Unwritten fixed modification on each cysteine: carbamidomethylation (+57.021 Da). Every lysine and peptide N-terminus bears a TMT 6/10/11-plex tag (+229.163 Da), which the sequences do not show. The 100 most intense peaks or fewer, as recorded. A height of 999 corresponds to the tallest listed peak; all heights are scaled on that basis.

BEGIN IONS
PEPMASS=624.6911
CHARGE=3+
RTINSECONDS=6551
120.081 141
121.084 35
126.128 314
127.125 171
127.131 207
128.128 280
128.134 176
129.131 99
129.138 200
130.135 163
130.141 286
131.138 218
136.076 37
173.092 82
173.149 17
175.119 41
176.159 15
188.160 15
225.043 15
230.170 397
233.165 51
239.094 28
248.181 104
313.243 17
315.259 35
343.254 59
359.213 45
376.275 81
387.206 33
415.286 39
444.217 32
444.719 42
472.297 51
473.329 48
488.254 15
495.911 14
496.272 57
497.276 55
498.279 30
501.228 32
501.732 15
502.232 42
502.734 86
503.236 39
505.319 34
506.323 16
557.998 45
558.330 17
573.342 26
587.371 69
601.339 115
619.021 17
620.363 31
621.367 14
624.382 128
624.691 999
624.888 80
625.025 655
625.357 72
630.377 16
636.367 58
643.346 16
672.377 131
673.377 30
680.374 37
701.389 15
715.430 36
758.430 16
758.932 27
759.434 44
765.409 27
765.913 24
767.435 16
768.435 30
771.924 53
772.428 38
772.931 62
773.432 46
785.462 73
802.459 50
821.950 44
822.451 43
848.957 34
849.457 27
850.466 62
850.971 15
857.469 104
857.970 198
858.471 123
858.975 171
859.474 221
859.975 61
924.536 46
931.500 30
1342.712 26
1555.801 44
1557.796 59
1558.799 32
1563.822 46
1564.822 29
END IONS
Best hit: LEEALRESQGKPG
How sure: 0.99
Mods: only the fixed ones | Calculated monoisotopic mass: 1871.0518 Da | Cleavages seen: 11 of 12 | Protein match: Ras association domain-containing protein 5 (RASSF5, Q8WWW0) | Location: 406-418 | Protein's organism: Homo sapiens | Observed mass: 1871.051 Da | Residues whose order the peaks leave open: P12-G13
Peak annotations: 173.09 is y2; 587.37 is y4; 715.43 is y5; 802.46 is y6; 931.50 is y7; 636.37 is y10++; 765.41 is y12++; 343.25 is b1; 472.30 is b2; 601.34 is b3; 672.38 is b4; 785.46 is b5; 643.35 is b9++; 1342.71 is b10; 924.54 is b6-NH3; 315.26 is a1; 573.34 is a3; 619.02 is precursor-NH3+++; 624.69 is precursor+++; 630.38 is internal SQGK; 230.17 is tag ion; 126.13 is reporter ion; 127.13 is reporter ion; 127.13 is reporter ion; 128.13 is reporter ion; 128.13 is reporter ion; 129.13 is reporter ion; 129.14 is reporter ion; 130.14 is reporter ion; 130.14 is reporter ion; 131.14 is reporter ion; 625.03 is precursor+++ 13C; 625.36 is precursor+++ 13C2; 673.38 is b4 13C; 765.91 is y12++ 13C

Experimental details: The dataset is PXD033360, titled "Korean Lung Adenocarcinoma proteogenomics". Species sampled: Homo sapiens. Experimental condition: material: lung tissue; clinical group: never-smoker lung adenocarcinoma without EGFR or ALK alteration; extract: tryptic peptides, high-pH reversed-phase fraction, global proteome; fraction: 12. The enzyme used for digestion was trypsin. MS/MS on Q Exactive, fragmentation by HCD.